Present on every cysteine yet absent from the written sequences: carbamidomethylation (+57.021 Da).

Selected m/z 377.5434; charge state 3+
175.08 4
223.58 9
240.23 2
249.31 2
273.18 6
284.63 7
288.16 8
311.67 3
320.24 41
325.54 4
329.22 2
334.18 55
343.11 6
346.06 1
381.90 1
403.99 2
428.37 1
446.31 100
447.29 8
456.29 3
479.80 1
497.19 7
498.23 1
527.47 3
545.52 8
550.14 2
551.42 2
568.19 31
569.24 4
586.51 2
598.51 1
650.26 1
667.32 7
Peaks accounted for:
  175.08 y1+
  223.58 y4++
  273.18 y5++
  284.63 b5-H2O++
  288.16 y2+
  334.18 b6-H2O++
  343.11 b6++
  446.31 y4+
  447.29 y4+ isotope
  497.19 b4-H2O+
  498.23 b4-H2O+ isotope
  545.52 y5+
  568.19 b5-H2O+
  667.32 b6-H2O+
Top candidate: EKEQAVSALR, strong
Modifications: none
Formula: C47H83N15O17
Theoretical neutral mass: 1129.6091 Da
Mass error: -0.7 ppm
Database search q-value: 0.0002
Protein: ATP synthase subunit b (atpF, P37814)
Position in protein: 122-131
Precursor neutral mass: 1129.608 Da
Residues whose order the peaks leave open: E1-A5, S7-A8

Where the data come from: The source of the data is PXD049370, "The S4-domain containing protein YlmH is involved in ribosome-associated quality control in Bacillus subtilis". Material from Bacillus subtilis subsp. subtilis str. 168 was analysed. Sample conditions: strain: 168; material: cells; medium: LB; extract: anti-FLAG affinity pull-down, in-gel tryptic digest. Enzyme: trypsin. Which instrument? Q Exactive Plus. Fragments were measured at unit resolution, so match them within 0.5 m/z.